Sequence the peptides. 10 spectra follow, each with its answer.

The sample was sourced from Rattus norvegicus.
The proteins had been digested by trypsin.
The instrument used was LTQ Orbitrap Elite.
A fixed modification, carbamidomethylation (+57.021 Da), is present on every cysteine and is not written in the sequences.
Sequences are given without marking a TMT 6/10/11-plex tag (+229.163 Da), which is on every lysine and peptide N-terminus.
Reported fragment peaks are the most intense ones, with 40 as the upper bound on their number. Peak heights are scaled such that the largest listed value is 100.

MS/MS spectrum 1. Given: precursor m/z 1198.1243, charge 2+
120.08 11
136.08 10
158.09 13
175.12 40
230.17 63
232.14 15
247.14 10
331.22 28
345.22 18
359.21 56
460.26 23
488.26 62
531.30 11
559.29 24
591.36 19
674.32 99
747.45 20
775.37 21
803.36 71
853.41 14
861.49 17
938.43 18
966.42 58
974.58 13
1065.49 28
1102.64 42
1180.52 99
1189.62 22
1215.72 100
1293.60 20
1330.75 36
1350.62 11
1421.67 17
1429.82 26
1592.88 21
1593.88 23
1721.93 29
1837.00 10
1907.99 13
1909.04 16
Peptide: EEADEYVDIGALNGVFVLGR, confident, 99%
Identified fragments: y12 at 1215.72, b8 at 1180.52, b4 at 674.32, b5 at 803.36, intact tag at 230.17, b2 at 488.26, b6 at 966.42, b1 at 359.21, y11 at 1102.64, y1 at 175.12, y13 at 1330.75, y16 at 1721.93, a1 at 331.22, b7 at 1065.49, y14 at 1429.82, b3 at 559.29, a2 at 460.26, y15+i at 1593.88, precursor-NH3(2+) at 1189.62, a5 at 775.37, y15 at 1592.88, y7 at 747.45, b9 at 1293.60, y5 at 591.36, y3 at 345.22, a6 at 938.43, b11 at 1421.67, y8 at 861.49, y2 at 232.14, y9 at 974.58, y18 at 1907.99, y1-NH3 at 158.09, a3 at 531.30, imm F at 120.08, b10 at 1350.62, imm Y at 136.08, int(VF) at 247.14

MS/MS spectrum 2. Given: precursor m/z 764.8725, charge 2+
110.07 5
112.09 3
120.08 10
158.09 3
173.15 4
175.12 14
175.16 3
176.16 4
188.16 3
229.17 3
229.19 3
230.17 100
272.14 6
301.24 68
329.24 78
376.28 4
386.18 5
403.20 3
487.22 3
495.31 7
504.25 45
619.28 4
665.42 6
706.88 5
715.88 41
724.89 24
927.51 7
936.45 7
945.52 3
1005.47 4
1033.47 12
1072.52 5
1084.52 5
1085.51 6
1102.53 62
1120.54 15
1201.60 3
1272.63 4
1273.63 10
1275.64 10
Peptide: VPS[Phospho]GLFDTNNR, confident, 99%
Identified fragments: intact tag at 230.17, b1 at 329.24, a1 at 301.24, y10-H3PO4 at 1102.53, y4 at 504.25, precursor-H3PO4(2+) at 715.88, y1 at 175.12, imm F at 120.08, y8 at 936.45, b7-H3PO4 at 927.51, b3-H3PO4 at 495.31, b5-H3PO4 at 665.42, y2-NH3 at 272.14, y3-NH3 at 386.18, y5 at 619.28, y9-H3PO4 at 1005.47, imm R-NH3 at 112.09, y4-NH3 at 487.22, y3 at 403.20, y1-NH3 at 158.09

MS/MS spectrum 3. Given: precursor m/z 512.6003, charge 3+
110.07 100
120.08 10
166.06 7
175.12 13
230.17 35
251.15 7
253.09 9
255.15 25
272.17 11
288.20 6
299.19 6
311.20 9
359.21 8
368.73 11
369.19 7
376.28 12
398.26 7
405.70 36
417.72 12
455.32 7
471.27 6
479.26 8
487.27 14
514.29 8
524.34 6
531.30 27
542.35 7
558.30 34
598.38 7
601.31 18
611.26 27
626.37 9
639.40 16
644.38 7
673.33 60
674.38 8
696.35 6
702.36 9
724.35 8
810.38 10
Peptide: EQNTPPKS[Phospho]P, confident, 99%
Identified fragments: intact tag at 230.17, b3 at 601.31, y4-H3PO4 at 639.40, b2 at 487.27, y5(2+) at 417.72, y5-H3PO4(2+) at 368.73, b4 at 702.36, b1 at 359.21, y3-H3PO4 at 542.35, y4(2+) at 369.19

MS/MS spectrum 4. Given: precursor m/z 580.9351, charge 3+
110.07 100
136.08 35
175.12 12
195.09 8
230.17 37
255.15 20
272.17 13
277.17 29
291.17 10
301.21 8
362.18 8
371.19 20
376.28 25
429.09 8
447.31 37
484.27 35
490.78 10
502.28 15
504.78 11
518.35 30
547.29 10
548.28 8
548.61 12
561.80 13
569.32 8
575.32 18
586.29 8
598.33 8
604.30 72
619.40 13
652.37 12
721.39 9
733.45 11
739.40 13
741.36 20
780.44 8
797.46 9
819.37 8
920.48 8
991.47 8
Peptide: AGGS[Phospho]PASYHGSTSPR, probable, 90% or AGGSPAS[Phospho]YHGSTSPR, unlikely, 10%
The doubt is over which residue is modified.
Identified fragments (best match): imm H at 110.07, y6 at 604.30, intact tag at 230.17, imm Y at 136.08, b4-H3PO4 at 484.27, y7 at 741.36, y2-NH3 at 255.15, y7(2+) at 371.19, y2 at 272.17, b6-H3PO4 at 652.37, y1 at 175.12, precursor-H3PO4(3+)+i at 548.61, y7-H2O(2+) at 362.18, b1 at 301.21, y6-H2O at 586.29, int(HG) at 195.09, precursor-H3PO4(3+) at 548.28

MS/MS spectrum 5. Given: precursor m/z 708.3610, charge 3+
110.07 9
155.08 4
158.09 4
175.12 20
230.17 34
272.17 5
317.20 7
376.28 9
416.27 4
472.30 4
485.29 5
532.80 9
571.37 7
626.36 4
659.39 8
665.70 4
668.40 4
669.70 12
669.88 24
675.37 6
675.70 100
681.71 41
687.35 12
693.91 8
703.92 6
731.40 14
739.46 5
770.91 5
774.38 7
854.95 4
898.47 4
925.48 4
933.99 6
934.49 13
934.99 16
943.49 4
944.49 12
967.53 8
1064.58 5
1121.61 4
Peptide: SVS[Phospho]SDSLGPPRPALTSSR, probable, 90%
Identified fragments: precursor-H3PO4(3+) at 675.70, intact tag at 230.17, y13(2+) at 669.88, y1 at 175.12, y7 at 731.40, b5-H3PO4 at 687.35, b8-H3PO4 at 944.49, y10-NH3(2+) at 532.80, y9-NH3 at 967.53, b1 at 317.20, b6-H3PO4 at 774.38, b3-H3PO4 at 485.29, y10-NH3 at 1064.58, y15(2+) at 770.91, y11-NH3 at 1121.61, y12(2+) at 626.36, y17-H3PO4(2+) at 854.95, b2 at 416.27, y1-NH3 at 158.09, int(GP) at 155.08

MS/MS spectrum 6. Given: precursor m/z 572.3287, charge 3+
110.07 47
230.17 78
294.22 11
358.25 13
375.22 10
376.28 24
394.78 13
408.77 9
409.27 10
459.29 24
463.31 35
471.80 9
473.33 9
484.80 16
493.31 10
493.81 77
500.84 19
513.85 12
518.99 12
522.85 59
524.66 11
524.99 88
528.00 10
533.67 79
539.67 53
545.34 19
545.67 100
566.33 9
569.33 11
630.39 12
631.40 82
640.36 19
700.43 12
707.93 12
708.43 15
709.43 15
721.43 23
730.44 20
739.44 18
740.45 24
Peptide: KQTTS[Phospho]PASK, confident, 98%
Identified fragments: y4 at 631.40, intact tag at 230.17, b5-H3PO4(2+) at 493.81, precursor-H3PO4(3+) at 539.67, y2 at 463.31, y1 at 376.28, b4(2+) at 459.29, b2(2+) at 358.25, y5-H3PO4 at 700.43, b1(2+) at 294.22, precursor-H2O(3+) at 566.33, b3(2+) at 408.77

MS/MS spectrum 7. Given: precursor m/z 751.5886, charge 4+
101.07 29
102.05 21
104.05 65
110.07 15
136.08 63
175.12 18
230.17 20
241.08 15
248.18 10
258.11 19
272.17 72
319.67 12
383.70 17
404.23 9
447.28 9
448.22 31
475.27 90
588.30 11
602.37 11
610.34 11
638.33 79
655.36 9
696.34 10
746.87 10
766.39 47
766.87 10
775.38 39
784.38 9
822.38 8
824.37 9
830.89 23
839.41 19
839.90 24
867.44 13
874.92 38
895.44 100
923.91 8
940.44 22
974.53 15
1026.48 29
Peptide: SSAYQEMMAQGTSEEQNHLGRS[Phospho]PR, confident, 98%
Identified fragments: b6 at 895.44, b3 at 475.27, b4 at 638.33, y2 at 272.17, imm M at 104.05, imm Y at 136.08, b5 at 766.39, y14-H3PO4(2+) at 775.38, y16-H3PO4(2+) at 874.92, imm Q at 101.07, b7 at 1026.48, y15-H3PO4(2+)+i at 839.90, y17-H3PO4(2+) at 940.44, imm E at 102.05, intact tag at 230.17, int(QE) at 258.11, y15-H3PO4(2+) at 839.41, y1 at 175.12, imm H at 110.07, a6 at 867.44, a4 at 610.34, y10-H3PO4(2+) at 588.30, y13-H3PO4(2+) at 746.87, y12-H3PO4(2+) at 696.34, b2 at 404.23, y14(2+) at 824.37, a3 at 447.28, y16(2+) at 923.91

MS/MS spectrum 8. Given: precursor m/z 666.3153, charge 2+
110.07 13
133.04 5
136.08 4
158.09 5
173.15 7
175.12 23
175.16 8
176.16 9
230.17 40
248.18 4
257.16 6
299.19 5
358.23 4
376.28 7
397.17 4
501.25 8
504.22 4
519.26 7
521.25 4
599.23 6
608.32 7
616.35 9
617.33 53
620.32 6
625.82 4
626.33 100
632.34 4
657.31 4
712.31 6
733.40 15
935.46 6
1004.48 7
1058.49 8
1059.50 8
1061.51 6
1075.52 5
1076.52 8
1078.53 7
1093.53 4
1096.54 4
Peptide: S[Phospho]SDIVSCVR, confident, 99%
Identified fragments: precursor-H3PO4(2+) at 617.33, intact tag at 230.17, y1 at 175.12, y6 at 733.40, b3-H3PO4 at 501.25, b3 at 599.23, y2-NH3 at 257.16, b4 at 712.31, y8 at 935.46, y5 at 620.32, imm C(cam) at 133.04, y1-NH3 at 158.09, precursor-H2O(2+) at 657.31, b1 at 397.17, y4 at 521.25, y4-NH3 at 504.22

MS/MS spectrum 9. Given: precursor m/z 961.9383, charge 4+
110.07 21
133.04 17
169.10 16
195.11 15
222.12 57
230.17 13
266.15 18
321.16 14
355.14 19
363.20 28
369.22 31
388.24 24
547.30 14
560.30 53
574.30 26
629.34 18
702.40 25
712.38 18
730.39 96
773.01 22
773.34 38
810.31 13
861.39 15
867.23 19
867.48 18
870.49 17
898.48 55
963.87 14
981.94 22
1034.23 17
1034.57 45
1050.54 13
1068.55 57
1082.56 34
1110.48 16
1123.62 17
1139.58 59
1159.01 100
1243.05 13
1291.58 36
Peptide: GTPSGTPATS[Phospho]PPPAPPCPQDDCAHGPASQASATPPR, probable, 85%
Identified fragments: y22(2+) at 1159.01, b6 at 730.39, y12 at 1139.58, b10-H3PO4 at 1068.55, b8 at 898.48, y22(3+)+i at 773.34, y25(2+) at 1291.58, y11 at 1082.56, y3 at 369.22, int(PPPA) at 363.20, a6 at 702.40, b2 at 388.24, y22(3+) at 773.01, y19(2+) at 981.94, imm H at 110.07, int(PPC) at 355.14, b5 at 629.34, b6-H2O at 712.38, int(PPA) at 266.15, imm C(cam) at 133.04, a8 at 870.49, y21(2+) at 1110.48, int(PA) at 169.10, y25(3+) at 861.39, int(PP) at 195.11, intact tag at 230.17, y24(2+) at 1243.05

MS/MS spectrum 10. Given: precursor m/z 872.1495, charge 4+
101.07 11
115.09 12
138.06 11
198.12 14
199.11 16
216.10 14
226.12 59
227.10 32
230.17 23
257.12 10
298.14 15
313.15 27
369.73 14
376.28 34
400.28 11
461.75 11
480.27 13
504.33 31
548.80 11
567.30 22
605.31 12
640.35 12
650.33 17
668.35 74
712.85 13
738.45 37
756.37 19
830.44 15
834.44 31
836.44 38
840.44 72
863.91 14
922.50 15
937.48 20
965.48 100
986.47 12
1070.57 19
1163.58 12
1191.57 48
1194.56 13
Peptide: SYSTPAEPEPQSSASQSSGASEADS[Phospho]PHQK, confident, 98%
Identified fragments: b7 at 965.48, b4 at 668.35, int(PQ) at 226.12, b9 at 1191.57, b6 at 836.44, y4 at 738.45, y1 at 376.28, int(EP) at 227.10, y2 at 504.33, int(PQS) at 313.15, intact tag at 230.17, b3 at 567.30, a7 at 937.48, y13-H3PO4(2+) at 756.37, b4-H2O at 650.33, int(TP) at 199.11, y6-H3PO4 at 922.50, int(PAE) at 298.14, y15-H3PO4(2+) at 863.91, y4(2+) at 369.73, int(PQ-CO) at 198.12, int(QS) at 216.10, y12-H3PO4(2+) at 712.85, b2 at 480.27, y18-H3PO4(2+) at 986.47, a4 at 640.35, a9 at 1163.58, y9-H3PO4(2+) at 605.31, y6-H3PO4(2+) at 461.75, imm Q at 101.07